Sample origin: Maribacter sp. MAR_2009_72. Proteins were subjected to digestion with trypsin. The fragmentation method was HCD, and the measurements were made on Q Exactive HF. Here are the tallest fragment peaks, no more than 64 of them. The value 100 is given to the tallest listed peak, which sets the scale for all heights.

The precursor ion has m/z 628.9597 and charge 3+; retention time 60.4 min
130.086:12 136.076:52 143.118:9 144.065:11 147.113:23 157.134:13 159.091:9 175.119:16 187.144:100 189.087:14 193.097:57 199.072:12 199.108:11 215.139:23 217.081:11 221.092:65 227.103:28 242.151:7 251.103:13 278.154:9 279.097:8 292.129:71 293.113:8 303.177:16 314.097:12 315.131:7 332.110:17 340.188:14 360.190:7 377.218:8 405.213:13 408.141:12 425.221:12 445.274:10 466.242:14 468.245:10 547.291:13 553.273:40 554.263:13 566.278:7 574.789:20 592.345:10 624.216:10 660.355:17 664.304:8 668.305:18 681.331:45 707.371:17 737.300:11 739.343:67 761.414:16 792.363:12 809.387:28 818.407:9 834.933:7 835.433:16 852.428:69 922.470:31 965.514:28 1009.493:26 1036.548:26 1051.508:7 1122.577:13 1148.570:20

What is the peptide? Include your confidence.
* DTDYELPELQQSYGAR [99%]

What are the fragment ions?
175.12	y1
303.18	y3
466.24	y4
553.27	y5
681.33	y6
809.39	y7
922.47	y8
1051.51	y9
1148.57	y10
574.79	y10++
217.08	b2
332.11	b3
624.22	b5
737.30	b6
664.30	y6-NH3
792.36	y7-NH3
566.28	y10-NH3++
199.07	b2-H2O
314.10	b3-H2O
189.09	a2
340.19	int ELP
408.14	int DYE
468.25	int PELQ
136.08	Imm-Y
Probably mixed in: GYALLANEFMK/2 at m/z 628.82, with y1 147.11, b2 221.09, y2 278.15, b3 292.13, b4 405.21, y3 425.22, y4 554.26, y5 668.31, y6 739.34, y7 852.43, y8 965.51, y9 1036.55